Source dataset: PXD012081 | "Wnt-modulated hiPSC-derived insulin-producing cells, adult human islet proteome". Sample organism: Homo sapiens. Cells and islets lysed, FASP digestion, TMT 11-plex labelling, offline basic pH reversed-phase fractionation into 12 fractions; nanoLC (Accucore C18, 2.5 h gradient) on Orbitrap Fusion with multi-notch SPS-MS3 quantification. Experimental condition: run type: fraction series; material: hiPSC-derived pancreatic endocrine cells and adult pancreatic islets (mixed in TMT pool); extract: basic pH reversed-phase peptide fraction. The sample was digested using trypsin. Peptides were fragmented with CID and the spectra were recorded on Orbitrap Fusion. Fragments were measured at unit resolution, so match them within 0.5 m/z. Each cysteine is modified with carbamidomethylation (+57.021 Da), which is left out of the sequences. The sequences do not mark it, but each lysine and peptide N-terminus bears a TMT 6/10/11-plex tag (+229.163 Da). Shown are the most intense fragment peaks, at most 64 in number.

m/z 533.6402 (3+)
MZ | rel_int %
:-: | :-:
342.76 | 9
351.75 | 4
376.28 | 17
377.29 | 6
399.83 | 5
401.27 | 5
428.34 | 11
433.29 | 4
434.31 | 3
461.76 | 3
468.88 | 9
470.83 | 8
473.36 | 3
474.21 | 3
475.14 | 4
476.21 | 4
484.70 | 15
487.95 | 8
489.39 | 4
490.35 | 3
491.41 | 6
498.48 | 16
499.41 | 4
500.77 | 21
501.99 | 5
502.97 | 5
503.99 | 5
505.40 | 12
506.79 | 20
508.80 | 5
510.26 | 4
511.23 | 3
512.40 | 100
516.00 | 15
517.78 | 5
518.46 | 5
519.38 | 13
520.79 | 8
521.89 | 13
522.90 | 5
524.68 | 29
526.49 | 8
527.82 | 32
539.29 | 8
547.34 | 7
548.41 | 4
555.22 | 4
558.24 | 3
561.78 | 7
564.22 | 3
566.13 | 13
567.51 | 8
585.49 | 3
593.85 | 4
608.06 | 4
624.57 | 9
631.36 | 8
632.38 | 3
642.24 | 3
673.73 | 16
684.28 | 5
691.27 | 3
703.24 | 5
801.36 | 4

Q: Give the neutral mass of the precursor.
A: By the relation M = (m/z − 1.00728) × 3, M is 1597.899 Da.

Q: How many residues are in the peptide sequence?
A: Length: 12 residues.

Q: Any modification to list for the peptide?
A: Yes. Modification entry: oxidation on M8.

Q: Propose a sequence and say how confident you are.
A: {"GFIHNGIM[Oxidation]VLPR": "98%"}

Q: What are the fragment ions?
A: 342.76 -> b(4)^2+; 428.34 -> b(6)^2+; 484.70 -> b(7)^2+; 519.38 -> a(3); 527.82 -> p-H2O^3+; 547.34 -> b(3); 631.36 -> y(5); 632.38 -> y(5) M+1

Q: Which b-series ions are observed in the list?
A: b3, b4, b6 and b7.